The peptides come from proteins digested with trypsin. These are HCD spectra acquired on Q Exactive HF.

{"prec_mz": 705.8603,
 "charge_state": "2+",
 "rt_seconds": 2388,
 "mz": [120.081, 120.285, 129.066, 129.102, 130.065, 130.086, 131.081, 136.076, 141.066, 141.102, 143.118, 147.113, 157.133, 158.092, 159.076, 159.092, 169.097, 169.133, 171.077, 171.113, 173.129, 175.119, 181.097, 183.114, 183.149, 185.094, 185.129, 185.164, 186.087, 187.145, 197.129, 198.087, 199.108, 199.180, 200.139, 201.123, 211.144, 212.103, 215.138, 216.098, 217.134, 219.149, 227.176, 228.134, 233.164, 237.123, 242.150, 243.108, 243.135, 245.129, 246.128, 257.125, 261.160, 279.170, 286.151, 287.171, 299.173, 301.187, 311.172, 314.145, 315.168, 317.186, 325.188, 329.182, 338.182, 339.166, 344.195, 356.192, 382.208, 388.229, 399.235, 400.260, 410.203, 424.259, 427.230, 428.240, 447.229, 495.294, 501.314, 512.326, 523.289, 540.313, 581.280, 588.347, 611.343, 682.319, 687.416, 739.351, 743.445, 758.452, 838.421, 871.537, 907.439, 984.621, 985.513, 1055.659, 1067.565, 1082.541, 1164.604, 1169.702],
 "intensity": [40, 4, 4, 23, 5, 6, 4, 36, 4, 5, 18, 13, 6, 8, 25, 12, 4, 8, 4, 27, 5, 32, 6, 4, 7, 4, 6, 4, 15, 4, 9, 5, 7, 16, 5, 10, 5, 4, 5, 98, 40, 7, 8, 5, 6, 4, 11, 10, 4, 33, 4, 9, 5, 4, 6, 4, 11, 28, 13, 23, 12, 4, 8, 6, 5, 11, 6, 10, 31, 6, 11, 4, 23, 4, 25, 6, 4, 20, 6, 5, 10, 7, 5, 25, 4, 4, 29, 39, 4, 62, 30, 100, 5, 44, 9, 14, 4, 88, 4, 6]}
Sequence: TGGLPFVGTGWYR, confident, 99%
Chemical formula: C67H95N17O17 | Cleavages seen: 8 of 12 | Neutral mass: 1409.706 Da | Residues the ladder does not order: T1-G2, P5-F6, G8-T9, G10-W11
Interpreted peaks: 120.081 Imm-F, 131.081 a2, 136.076 Imm-Y, 141.066 b2-H2O, 158.092 y1-NH3, 159.076 b2, 159.092 Imm-W, 175.119 y1, 198.087 b3-H2O, 216.098 b3, 228.134 int. GGL, 301.187 a4, 311.172 b4-H2O, 315.168 int. VGTG, 325.188 int. GGLP, 329.182 b4, 338.182 y2, 344.195 int. PFV, 581.280 y4, 739.351 y6, 838.421 y7, 1082.541 y9